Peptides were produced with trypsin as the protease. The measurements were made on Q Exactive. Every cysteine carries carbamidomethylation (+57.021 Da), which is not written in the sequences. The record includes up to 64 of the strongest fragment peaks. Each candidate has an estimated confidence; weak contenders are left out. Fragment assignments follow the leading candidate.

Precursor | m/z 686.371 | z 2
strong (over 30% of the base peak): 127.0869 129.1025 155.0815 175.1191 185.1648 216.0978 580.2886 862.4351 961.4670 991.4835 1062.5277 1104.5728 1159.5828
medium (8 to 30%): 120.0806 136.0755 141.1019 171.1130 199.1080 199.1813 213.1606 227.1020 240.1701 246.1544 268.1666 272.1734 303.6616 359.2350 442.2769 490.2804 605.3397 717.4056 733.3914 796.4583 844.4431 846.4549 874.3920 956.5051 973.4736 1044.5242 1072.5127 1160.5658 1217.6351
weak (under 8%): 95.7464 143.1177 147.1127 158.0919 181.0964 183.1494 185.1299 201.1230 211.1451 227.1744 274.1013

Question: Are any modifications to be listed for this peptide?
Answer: No, nothing to report.

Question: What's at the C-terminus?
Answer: Arginine (R)

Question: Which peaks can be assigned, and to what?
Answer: 158.0919 -> y1-NH3+ | 171.1130 -> internal PT-CO | 175.1191 -> y1+ | 181.0964 -> internal PT-H2O | 183.1494 -> internal IP-CO | 185.1299 -> internal IA | 185.1648 -> a2+ | 199.1080 -> internal PT | 211.1451 -> internal IP | 213.1606 -> b2+ | 246.1544 -> y2+ | 359.2350 -> y3+ | 490.2804 -> y4+ | 580.2886 -> y10++ | 717.4056 -> y6+ | 846.4549 -> y7+ | 961.4670 -> y8+ | 1044.5242 -> y9-H2O+ | 1062.5277 -> y9+ | 1159.5828 -> y10+

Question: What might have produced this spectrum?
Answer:
1. VIPTDENLMIAR [99%]

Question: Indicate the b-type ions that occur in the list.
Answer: b2.

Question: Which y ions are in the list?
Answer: y1, y2, y3, y4, y6, y7, y8, y9 and y10.

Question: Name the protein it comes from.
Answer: Acetate kinase (ackA, A0A2S8ISV1, Burkholderia cepacia), residues 373 to 384; the same sequence is also encoded elsewhere (other genes: 1).

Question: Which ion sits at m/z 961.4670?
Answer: m/z 961.4670 is labelled y8+, which refers to the last 8 residues (DENLMIAR), charge 1+.